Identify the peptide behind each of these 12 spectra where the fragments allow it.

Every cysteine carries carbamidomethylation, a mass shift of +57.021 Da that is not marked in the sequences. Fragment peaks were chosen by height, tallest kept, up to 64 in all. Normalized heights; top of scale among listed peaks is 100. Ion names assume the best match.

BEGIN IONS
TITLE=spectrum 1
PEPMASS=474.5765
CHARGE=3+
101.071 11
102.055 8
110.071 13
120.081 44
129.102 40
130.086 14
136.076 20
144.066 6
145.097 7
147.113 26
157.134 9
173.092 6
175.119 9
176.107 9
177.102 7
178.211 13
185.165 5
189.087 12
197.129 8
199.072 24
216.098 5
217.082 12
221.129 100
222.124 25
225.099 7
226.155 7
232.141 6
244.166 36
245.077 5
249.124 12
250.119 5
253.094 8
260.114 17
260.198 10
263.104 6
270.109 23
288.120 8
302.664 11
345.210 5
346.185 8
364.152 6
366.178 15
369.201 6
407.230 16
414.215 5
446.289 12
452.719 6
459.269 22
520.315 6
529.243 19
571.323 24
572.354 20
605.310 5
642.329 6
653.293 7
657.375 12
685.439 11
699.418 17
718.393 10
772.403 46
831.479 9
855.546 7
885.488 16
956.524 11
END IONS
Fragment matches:
110.07 immonium H
120.08 immonium F
129.10 y1-H2O
130.09 y1-NH3
136.08 immonium Y
145.10 internal TA-CO
147.11 y1
173.09 internal TA
189.09 internal DT-CO
199.07 internal DT-H2O
217.08 internal DT
221.13 a2
225.10 internal N(deam)H-CO
226.16 y2-H2O
244.17 y2
249.12 b2
253.09 internal N(deam)H
263.10 internal FD
270.11 internal DTA-H2O
288.12 internal DTA
364.15 b3
366.18 internal IN(deam)H
407.23 y3
414.22 internal HLY
520.32 y4
529.24 internal N(deam)HLY
657.38 y5
772.40 y6
885.49 y7
956.52 y8
Possible peptides: {"TFDTAIN(deam)HLYPK with an M+1 precursor": "99%"}

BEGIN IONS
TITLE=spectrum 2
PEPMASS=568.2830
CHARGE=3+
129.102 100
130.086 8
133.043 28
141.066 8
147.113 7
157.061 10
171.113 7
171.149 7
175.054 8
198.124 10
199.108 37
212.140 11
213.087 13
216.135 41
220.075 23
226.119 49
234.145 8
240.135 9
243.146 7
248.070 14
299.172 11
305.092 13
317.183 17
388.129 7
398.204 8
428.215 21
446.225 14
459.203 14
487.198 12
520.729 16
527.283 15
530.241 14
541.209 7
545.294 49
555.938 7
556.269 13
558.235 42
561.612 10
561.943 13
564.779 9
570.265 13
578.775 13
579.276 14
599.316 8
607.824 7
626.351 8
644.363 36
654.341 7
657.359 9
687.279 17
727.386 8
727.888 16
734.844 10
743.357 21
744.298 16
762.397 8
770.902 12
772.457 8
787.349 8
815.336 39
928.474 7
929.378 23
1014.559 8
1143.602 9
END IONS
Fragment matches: none
Possible peptides: not identified

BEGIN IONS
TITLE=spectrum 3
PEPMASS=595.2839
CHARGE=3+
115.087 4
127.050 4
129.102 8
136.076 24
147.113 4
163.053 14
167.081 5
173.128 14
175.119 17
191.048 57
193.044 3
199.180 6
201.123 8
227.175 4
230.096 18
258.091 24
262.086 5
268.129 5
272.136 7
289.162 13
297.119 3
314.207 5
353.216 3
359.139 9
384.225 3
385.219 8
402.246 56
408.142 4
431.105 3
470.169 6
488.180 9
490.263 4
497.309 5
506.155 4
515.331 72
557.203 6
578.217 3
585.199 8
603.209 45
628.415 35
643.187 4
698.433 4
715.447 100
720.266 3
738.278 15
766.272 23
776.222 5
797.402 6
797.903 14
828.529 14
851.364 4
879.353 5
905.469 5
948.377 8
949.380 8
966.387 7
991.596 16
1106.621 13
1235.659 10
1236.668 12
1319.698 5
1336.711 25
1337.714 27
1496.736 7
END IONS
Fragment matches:
136.08 immonium Y
173.13 internal LS-CO
175.12 y1
199.18 internal LI-CO
201.12 internal LS
227.18 internal LI
230.10 internal PC-CO
258.09 internal PC
262.09 internal CT
272.14 y2-NH3
289.16 y2
314.21 internal LSL
359.14 internal PCT
385.22 y3-NH3
402.25 y3
408.14 internal EDY
488.18 internal PCTE
506.16 internal CTED
515.33 y4
603.21 internal PCTED
628.42 y5
715.45 y6
766.27 internal PCTEDY
797.40 y13++
797.90 y13++ M+1
828.53 y7
991.60 y8
1106.62 y9
1235.66 y10
1236.67 y10 M+1
1336.71 y11
1337.71 y11 M+1
1496.74 y12
Possible peptides: {"(ac)-M(ox)PCTEDYLSLILNR with an M+1 precursor": "99%"}

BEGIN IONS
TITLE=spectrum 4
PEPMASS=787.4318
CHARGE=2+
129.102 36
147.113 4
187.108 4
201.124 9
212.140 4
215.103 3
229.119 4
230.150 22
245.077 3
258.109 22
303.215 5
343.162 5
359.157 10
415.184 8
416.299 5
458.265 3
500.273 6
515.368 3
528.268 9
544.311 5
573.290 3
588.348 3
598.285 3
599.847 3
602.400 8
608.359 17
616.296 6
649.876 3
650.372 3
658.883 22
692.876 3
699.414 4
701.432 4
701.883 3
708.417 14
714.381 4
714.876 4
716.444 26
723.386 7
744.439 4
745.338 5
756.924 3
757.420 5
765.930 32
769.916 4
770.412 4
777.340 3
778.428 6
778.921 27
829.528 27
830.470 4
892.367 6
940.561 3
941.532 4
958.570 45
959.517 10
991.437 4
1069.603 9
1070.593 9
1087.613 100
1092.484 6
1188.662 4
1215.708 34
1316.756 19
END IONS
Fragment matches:
129.10 y1-H2O
147.11 y1
187.11 internal SV
201.12 internal VT
212.14 internal TK-H2O
229.12 a2
230.15 internal TK
303.22 y2
416.30 y3
458.27 internal VTKE
500.27 internal KEEI
515.37 y4
544.31 y9++
599.85 y10-NH3++
602.40 y5
608.36 y10++
649.88 y11-H2O++
650.37 y11-NH3++
658.88 y11++
699.41 y6-NH3
708.42 y12++
716.44 y6
778.43 prec-NH3++
778.92 prec-NH3++ M+1
829.53 y7
940.56 y8-H2O
958.57 y8
1069.60 y9-H2O
1070.59 y9-NH3
1087.61 y9
1215.71 y10
1316.76 y11
Possible peptides: {"(ac)-DVTKEEINSVLRK with an M+1 precursor": "90%"}

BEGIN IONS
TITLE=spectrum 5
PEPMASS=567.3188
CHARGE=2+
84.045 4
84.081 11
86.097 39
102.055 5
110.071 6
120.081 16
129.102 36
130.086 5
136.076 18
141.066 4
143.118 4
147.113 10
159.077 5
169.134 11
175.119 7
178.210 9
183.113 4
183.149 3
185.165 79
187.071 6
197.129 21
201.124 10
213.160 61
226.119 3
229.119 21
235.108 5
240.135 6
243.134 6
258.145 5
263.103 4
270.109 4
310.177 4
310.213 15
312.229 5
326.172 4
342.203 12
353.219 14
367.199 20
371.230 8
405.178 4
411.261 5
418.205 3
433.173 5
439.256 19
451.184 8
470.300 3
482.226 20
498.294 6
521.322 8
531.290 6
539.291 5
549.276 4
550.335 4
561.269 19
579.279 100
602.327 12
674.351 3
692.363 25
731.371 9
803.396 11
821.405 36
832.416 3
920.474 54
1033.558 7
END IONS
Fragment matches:
84.05 immonium E-H2O
84.08 immonium K-NH3
86.10 immonium L/I
102.06 immonium E
129.10 y1-H2O
130.09 y1-NH3
136.08 immonium Y
147.11 y1
185.17 a2
201.12 internal VE-CO
213.16 b2
229.12 internal VE
243.13 internal EL
270.11 internal PN(deam)G
310.18 y2
312.23 b3
326.17 internal LPN(deam)
342.20 internal LVE
367.20 y3
433.17 internal PN(deam)GY
439.26 internal VELP
482.23 y4
579.28 y5
692.36 y6
803.40 y7-H2O
821.41 y7
920.47 y8
1033.56 y9
Possible peptides: {"VLVELPN(deam)GYK with an M+1 precursor": "99%"}

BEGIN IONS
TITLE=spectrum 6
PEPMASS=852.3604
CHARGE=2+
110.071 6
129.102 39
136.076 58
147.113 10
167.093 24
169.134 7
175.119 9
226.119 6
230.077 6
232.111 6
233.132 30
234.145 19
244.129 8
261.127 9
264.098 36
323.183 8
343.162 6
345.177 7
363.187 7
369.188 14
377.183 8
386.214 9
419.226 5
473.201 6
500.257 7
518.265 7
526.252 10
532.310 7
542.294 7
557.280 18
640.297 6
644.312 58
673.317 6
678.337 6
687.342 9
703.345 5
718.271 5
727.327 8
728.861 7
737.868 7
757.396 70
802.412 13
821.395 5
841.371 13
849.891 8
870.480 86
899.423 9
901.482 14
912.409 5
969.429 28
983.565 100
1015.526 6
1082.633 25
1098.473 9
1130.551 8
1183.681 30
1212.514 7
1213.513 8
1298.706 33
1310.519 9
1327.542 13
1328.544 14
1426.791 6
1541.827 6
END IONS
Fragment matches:
129.10 y1-H2O
136.08 immonium Y
147.11 y1
234.15 y2
343.16 internal LDN
345.18 y3-H2O
363.19 y3
473.20 b4-H2O
526.25 y4
640.30 y5
727.33 y6
841.37 y7
912.41 y8
969.43 y9
1098.47 y10
1212.51 y11
1213.51 y11 M+1
1310.52 y12-NH3
1327.54 y12
1328.54 y12 M+1
Possible peptides: {"(ac)-GYLDNEGANSNYESK with an M+1 precursor": "85%", "(ac)-GYLDN(deam)EGANSNYESK": "10%"}
The extra dalton could be deamidation or an isotope peak.

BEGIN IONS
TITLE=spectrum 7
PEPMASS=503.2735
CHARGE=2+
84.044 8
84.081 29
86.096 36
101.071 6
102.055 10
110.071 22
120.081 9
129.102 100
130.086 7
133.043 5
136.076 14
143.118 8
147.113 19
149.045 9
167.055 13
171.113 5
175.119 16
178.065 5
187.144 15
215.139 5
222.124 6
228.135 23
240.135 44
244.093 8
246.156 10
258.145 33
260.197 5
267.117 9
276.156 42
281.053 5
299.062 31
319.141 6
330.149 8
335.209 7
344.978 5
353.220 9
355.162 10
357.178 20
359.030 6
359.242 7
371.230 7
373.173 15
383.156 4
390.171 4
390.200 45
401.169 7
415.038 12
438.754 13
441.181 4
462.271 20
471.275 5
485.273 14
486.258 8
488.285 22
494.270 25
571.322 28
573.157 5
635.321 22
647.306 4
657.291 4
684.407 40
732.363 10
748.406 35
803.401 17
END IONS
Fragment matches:
84.04 immonium E-H2O
84.08 immonium K-NH3
86.10 immonium L/I
102.06 a1
175.12 y1
240.14 b2-H2O
246.16 y2
258.15 b2
353.22 b3-H2O
359.24 y3
371.23 b3
390.17 internal LM(ox)E
438.75 y7++
471.28 prec-CH4SO++
488.29 y4
494.27 prec-H2O++
571.32 y5-CH4SO
635.32 y5
647.31 b5
684.41 y6-CH4SO
748.41 y6
Possible peptides: {"EKLM(ox)EIAR": "99%"}

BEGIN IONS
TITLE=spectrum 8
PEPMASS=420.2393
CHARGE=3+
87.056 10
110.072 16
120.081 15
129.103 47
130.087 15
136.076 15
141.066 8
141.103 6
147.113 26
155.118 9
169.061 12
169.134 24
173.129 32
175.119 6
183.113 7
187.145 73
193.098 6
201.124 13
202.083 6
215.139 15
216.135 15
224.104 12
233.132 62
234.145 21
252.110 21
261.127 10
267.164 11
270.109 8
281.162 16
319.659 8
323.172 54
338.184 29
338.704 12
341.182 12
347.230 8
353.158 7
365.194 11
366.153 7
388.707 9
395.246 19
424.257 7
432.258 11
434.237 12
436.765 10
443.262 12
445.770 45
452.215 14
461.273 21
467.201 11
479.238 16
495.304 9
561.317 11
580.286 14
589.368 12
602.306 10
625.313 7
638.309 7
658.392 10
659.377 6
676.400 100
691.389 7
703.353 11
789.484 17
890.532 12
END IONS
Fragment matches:
87.06 immonium N
129.10 y1-H2O
130.09 y1-NH3
141.07 a2
147.11 y1
169.06 b2
216.14 y2-H2O
234.15 y2
270.11 b3
338.70 y6++
347.23 y3
395.25 y7++
436.77 y8-H2O++
443.26 y4-H2O
445.77 y8++
452.22 b5-H2O
461.27 y4
495.30 y9++
589.37 y5
658.39 y6-H2O
659.38 y6-NH3
676.40 y6
789.48 y7
890.53 y8
Possible peptides: {"(pyro)-EGTVTLSKNISK": "99%"}

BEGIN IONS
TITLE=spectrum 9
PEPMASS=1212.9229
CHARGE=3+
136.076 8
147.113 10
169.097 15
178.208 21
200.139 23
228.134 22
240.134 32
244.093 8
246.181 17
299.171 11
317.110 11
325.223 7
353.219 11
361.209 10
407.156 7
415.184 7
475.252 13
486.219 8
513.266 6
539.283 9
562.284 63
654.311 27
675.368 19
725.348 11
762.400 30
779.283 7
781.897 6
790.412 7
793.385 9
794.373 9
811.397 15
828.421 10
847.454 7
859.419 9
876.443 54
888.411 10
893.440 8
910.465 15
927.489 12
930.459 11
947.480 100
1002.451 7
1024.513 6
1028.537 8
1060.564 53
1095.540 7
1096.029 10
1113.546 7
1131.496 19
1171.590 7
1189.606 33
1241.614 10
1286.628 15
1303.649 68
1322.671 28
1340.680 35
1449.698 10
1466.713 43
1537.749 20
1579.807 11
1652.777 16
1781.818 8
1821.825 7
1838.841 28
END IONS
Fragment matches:
136.08 immonium Y
147.11 y1
169.10 internal PA
240.13 internal PAA
244.09 internal NE
246.18 y2
299.17 internal LAN
317.11 internal SND
353.22 internal PAAL
361.21 y3
407.16 internal YNE
415.18 internal LGED
475.25 y4
539.28 internal PAALGE
562.28 y5
675.37 y6
725.35 y13-NH3++
762.40 y7
859.42 y8-NH3
876.44 y8
930.46 y9-NH3
947.48 y9
1060.56 y10
1096.03 y21++
1171.59 y11-H2O
1189.61 y11
1286.63 y12-NH3
1303.65 y12
1449.70 y13-NH3
1466.71 y13
1537.75 y14
1652.78 y15
1781.82 y16
1821.83 y17-NH3
1838.84 y17
Possible peptides: {"(ac)-NLANNSTLVM(ox)SGSVPAALGEDAYNEIANSISNDVK": "99%"}

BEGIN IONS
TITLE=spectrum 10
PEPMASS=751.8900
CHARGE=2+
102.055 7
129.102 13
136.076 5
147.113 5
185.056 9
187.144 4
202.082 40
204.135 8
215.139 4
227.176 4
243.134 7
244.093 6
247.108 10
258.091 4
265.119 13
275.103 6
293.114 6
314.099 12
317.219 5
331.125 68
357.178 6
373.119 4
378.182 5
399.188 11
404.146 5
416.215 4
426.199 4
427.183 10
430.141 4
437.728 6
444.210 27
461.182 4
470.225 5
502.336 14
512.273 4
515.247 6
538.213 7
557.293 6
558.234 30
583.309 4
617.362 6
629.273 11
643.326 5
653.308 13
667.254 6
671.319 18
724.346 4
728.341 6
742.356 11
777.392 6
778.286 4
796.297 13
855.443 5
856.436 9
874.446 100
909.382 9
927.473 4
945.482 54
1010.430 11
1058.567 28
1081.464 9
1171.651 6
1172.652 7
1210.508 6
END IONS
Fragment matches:
102.06 immonium E
129.10 y1-H2O
147.11 y1
185.06 b2-NH3
202.08 b2
204.14 y2
215.14 internal EL-CO
227.18 internal LL
243.13 internal EL
244.09 internal NE
258.09 internal PC
314.10 b3-NH3
317.22 y3
331.13 b3
357.18 internal NEL
373.12 internal PCD
416.22 a4
426.20 b4-H2O
427.18 b4-NH3
430.14 internal PCDG
437.73 y8++
444.21 b4
461.18 internal CDGK
502.34 y5
557.29 b5
558.23 internal PCDGK
617.36 y6
671.32 internal PCDGKI
777.39 y7
856.44 y8-H2O
874.45 y8
927.47 y9-H2O
945.48 y9
1058.57 y10
1171.65 y11
1172.65 y11 M+1
Possible peptides: {"SNELLAPCDGKIGK with an M+1 precursor": "99%"}

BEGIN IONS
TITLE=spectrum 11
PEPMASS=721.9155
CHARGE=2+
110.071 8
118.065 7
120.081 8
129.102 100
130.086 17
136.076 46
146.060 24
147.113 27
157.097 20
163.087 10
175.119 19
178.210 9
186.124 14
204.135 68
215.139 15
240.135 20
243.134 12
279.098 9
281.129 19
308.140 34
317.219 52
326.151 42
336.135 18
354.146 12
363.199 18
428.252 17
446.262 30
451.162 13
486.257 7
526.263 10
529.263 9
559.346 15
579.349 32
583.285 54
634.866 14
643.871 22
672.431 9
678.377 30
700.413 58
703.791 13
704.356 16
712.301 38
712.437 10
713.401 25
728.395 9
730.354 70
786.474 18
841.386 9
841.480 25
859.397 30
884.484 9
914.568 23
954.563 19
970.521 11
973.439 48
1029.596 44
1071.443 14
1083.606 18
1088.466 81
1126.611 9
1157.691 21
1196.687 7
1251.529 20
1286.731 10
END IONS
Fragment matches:
129.10 y1-H2O
130.09 y1-NH3
147.11 y1
186.12 y2-H2O
204.14 y2
317.22 y3
428.25 y4-H2O
446.26 y4
559.35 y5
579.35 y10++
634.87 y11-H2O++
643.87 y11++
672.43 y6
786.47 y7
914.57 y8
1029.60 y9
1157.69 y10
1286.73 y11
Possible peptides: {"(ac)-IEKDKNLIELGK with an M+1 precursor": "99%"}

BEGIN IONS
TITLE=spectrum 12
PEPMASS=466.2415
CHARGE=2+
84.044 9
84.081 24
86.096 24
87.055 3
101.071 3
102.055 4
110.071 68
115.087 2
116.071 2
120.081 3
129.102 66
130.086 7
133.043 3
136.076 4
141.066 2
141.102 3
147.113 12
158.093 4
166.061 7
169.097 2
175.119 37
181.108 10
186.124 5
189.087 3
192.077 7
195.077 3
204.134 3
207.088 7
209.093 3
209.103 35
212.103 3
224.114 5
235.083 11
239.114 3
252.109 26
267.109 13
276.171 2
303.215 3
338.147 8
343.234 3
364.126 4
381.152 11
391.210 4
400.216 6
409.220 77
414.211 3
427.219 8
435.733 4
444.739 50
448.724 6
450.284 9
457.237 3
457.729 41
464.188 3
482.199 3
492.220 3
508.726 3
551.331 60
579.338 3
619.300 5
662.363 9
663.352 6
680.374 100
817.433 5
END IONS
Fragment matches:
84.04 immonium E-H2O
84.08 immonium K-NH3
102.06 immonium E
110.07 immonium H
120.08 immonium F
158.09 y1-NH3
175.12 y1
239.11 internal HE-CO
267.11 internal HE
276.17 y4++
303.22 y2
400.22 y6-H2O++
409.22 y6++
450.28 y3
551.33 y4
662.36 y5-H2O
663.35 y5-NH3
680.37 y5
817.43 y6
Possible peptides: {"(ac)-AHETFKR with an M+1 precursor": "90%"}

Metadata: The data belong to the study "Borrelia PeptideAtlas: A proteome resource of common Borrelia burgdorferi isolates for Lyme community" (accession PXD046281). The sample was obtained from Borreliella burgdorferi.